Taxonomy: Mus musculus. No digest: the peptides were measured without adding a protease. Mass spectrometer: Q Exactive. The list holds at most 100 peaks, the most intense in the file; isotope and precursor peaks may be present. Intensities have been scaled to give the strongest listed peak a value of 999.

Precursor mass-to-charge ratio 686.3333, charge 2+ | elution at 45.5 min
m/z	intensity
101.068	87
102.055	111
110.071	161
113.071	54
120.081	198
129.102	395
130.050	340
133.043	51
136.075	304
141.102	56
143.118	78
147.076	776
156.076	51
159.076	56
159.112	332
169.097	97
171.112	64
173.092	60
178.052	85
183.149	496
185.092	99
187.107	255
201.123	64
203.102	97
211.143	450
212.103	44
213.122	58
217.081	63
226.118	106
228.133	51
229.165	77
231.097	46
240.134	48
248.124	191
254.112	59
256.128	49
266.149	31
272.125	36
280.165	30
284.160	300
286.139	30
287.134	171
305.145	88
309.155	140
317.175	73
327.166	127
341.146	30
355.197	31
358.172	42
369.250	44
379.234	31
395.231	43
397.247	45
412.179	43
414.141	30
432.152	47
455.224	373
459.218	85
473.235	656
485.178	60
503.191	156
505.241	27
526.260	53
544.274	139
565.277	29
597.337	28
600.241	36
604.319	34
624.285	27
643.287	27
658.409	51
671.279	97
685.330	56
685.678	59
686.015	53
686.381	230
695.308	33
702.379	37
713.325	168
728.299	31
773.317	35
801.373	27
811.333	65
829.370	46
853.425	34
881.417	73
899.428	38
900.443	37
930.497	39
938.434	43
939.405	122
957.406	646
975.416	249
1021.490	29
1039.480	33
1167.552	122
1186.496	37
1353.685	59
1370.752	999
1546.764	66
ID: SVPLPSSC[Carbamidomethyl]APAGTQ (prob. 0.99)
Formula: C57H94N16O21S | Theoretical neutral mass: 1370.6500 Da | Error: +1.5 ppm | Explained intensity: 56% | Cleavages seen: 8 of 13 | Protein match: Anionic trypsin-2 (Prss2, P07146) | Position in protein: 125-138 | Protein's organism: Mus musculus | Neutral mass: 1370.652 Da | Stretches of unproven order: S1-V2, P5-C8, P10-A11
Ion assignments:
130.05,y1-NH3
133.04,immonium C(cam)
147.08,y1
159.08,internal GT
159.11,a2
169.10,b2-H2O
183.15,internal PL-CO
185.09,internal PS
187.11,b2
211.14,internal PL
226.12,internal PAG
231.10,y2-NH3
240.13,internal APA
248.12,y2
254.11,internal PSS-H2O
266.15,b3-H2O
272.13,internal PSS
284.16,b3
287.13,y3-H2O
305.15,y3
327.17,internal PAGT
358.17,y4-H2O
369.25,a4
379.23,b4-H2O
395.23,internal PLPS
397.25,b4
432.15,internal PSSC[Carbamidomethyl]
455.22,y5-H2O
473.24,y5
503.19,internal PSSC[Carbamidomethyl]A
526.26,y6-H2O
544.27,y6
600.24,internal PSSC[Carbamidomethyl]AP
773.32,y8-H2O
881.42,b9-H2O
899.43,b9
957.41,y10-H2O
975.42,y10
1167.55,y12-H2O